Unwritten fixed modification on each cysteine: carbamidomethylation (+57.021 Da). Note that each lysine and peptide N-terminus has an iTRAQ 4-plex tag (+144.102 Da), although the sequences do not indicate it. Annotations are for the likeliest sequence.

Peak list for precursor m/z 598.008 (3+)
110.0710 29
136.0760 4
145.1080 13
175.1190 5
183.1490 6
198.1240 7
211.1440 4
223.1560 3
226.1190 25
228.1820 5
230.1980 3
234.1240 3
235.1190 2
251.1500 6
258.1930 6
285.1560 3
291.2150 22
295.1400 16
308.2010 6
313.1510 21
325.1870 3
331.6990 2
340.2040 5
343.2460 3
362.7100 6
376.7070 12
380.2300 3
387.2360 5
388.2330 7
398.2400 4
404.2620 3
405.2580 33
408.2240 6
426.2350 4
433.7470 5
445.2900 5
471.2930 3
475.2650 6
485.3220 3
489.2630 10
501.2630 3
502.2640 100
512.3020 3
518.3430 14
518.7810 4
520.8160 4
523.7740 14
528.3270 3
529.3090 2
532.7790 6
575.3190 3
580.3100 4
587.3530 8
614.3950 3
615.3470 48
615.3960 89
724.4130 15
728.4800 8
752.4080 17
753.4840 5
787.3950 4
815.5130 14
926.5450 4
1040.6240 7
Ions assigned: 291.2150 y1 +K | 405.2580 y2 +N | 518.3430 y3 +L | 615.3960 y4 +P | 308.2010 y4²⁺ | 728.4800 y5 +L | 815.5130 y6 +S | 1040.6240 y8 +PQ | 520.8160 y8²⁺ | 258.1930 b1 +L | 387.2360 b2 +E | 502.2640 b3 +D | 615.3470 b4 +L | 752.4080 b5 +H | 376.7070 b5²⁺ | 489.2630 b7²⁺ +PQ | 532.7790 b8²⁺ +S | 388.2330 y2-NH3 | 926.5450 y7-NH3 | 512.3020 y8-NH3²⁺ | 523.7740 b8-H2O²⁺ | 580.3100 b9-H2O²⁺ | 230.1980 a1 | 587.3530 a4 | 724.4130 a5 | 183.1490 internal-LP-CO | 198.1240 internal-PQ-CO | 211.1440 internal-LP | 223.1560 internal-LH-CO | 226.1190 internal-PQ | 235.1190 internal-HP | 251.1500 internal-LH | 295.1400 internal-PQS-H2O | 313.1510 internal-PQS | 325.1870 internal-PLN | 426.2350 internal-PQSL | 110.0710 imm. H | 145.1080 cleaved tag
Suggested sequence: LEDLHPQSLPLNK 99%
Modified residues: only the fixed ones | Backbone bonds with an ion: 11 of 12

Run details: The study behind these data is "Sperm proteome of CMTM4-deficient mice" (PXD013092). Organism of origin: Mus musculus. Recorded for this sample: material: sperm; itraq mix: Cmtm4 knockout and wild type. Enzymatic digestion was performed using trypsin. Tandem mass spectra were obtained on Q Exactive.